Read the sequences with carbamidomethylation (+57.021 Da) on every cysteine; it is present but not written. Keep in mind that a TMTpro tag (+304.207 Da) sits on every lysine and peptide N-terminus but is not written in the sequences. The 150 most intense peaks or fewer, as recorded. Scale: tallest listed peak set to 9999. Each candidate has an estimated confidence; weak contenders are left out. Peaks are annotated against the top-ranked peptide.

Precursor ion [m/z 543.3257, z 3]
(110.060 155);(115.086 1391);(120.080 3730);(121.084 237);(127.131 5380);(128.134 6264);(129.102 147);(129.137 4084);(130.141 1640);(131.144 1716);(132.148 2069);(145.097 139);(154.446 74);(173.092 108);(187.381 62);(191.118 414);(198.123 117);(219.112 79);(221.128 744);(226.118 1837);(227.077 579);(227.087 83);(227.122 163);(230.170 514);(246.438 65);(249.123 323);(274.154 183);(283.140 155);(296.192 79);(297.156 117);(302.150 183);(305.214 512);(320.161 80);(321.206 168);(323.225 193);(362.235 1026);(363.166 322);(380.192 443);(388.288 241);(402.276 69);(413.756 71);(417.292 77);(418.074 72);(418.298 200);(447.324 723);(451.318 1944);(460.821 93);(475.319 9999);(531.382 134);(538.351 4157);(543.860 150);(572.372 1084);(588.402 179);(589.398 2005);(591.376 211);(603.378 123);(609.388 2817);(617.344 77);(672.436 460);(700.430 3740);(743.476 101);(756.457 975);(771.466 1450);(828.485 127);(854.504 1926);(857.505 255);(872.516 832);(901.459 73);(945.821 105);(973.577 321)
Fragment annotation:
immonium F 120.080
immonium F isotope 121.084
reporter ion 127.131
reporter ion 128.134
reporter ion 129.137
reporter ion 130.141
reporter ion 131.144
reporter ion 132.148
int(AT-CO) 145.097
int(AT) 173.092
int(FA-CO) 191.118
int(PQ-CO) 198.123
int(FA) 219.112
int(TF-CO) 221.128
int(PQ) 226.118
int(PQ) isotope 227.122
int(TF) 249.123
y3-H2O^2 296.192
int(PQA) 297.156
int(ATF-H2O) 302.150
tag ion 305.214
int(ATF) 320.161
b1 362.235
a2 447.324
y1 451.318
b2 475.319
y2 538.351
b3 572.372
y3-H2O 591.376
y3 609.388
a4 672.436
b4 700.430
a5 743.476
y4 756.457
b5 771.466
b6-H2O 854.504
y5 857.505
b6 872.516
Match: GLPQATFASK, very strong
Theoretical neutral mass: 1626.9590 Da | Mass error: -2.3 ppm | Share of listed intensity explained: 88% | Termini: one end was not made by the enzyme | Order not fixed by the main ion series: none

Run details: For digestion, trypsin was used. Spectra from Orbitrap Exploris 480. Where isotope peaks gave a fragment's charge, it was converted to its singly charged m/z.